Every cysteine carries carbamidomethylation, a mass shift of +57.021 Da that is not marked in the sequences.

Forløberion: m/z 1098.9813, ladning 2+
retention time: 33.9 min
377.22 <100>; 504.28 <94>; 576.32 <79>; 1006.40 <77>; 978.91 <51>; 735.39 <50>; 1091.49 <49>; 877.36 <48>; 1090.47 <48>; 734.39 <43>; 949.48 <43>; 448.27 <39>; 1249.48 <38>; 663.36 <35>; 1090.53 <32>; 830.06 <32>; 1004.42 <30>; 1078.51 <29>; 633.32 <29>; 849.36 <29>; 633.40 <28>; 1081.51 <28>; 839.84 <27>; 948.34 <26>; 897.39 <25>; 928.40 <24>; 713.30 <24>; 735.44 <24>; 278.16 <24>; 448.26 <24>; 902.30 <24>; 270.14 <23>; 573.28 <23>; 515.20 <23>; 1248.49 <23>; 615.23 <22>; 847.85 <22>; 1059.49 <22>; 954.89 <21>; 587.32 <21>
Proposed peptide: GLAYVEY[+79.9663]ENESQASQAVMK - 0.95
Theoretical neutral mass: 2195.9446 Da
Error: +1.6 ppm
Explained intensity: 39%
Bonds covered: 10 of 18
Organism: Homo sapiens
Peak assignments: 278.16: y2 | 377.22: y3 | 448.26: y4 | 504.28: b5 | 576.32: y5 | 633.32: b6 | 663.36: y6 | 734.39: y7 | 949.48: y9 | 1078.51: y10 | 1090.47: precursor-NH3++ | 1248.49: b10

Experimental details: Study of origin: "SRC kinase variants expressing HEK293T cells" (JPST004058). Sample source (organism): Homo sapiens. Sample details: strain: HEK293T; material: cell lysate; extract: TiO2 phosphopeptide enrichment. Enzyme: trypsin.